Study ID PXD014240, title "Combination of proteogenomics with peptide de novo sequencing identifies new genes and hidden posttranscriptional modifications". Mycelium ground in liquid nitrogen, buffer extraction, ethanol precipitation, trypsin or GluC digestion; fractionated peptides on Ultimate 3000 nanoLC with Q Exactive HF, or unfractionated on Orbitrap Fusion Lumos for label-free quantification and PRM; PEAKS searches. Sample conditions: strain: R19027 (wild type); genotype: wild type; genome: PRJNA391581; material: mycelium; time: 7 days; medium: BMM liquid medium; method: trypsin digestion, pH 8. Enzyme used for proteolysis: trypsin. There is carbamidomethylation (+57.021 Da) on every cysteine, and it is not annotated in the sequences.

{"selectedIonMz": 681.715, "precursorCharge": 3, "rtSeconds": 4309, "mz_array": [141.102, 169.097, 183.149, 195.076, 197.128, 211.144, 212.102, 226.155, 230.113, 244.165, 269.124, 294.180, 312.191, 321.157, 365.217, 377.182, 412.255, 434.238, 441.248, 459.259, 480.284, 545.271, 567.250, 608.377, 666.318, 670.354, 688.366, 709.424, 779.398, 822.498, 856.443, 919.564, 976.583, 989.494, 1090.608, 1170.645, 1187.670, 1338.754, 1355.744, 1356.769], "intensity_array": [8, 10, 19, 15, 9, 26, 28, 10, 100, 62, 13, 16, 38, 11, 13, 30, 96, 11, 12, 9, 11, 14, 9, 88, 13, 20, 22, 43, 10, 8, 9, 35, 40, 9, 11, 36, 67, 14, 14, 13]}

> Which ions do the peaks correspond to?
ion	m/z
y2 +PK	244.165
y4 +PA	412.255
y6 +PV	608.377
y7 +T	709.424
y9 +PL	919.564
y10 +G	976.583
y12 +PN	1187.670
b2 +TQ	230.113
b3 +F	377.182
b6 +PLT	688.366
y2-H2O	226.155
y10-NH3^2	480.284
y12-NH3	1170.645
b2-H2O	212.102
b6-H2O	670.354
internal PA-CO	141.102
internal PA	169.097
internal PL-CO	183.149
internal PV	197.128
internal PL	211.144
internal PNG	269.124
internal PVP	294.180
internal PLT	312.191
internal PVPA	365.217
internal FPLT	459.259

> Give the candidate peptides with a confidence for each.
TQFPLTPAPNGPLTPVPAPK
Reliability: near certain, 99%
Other contenders: none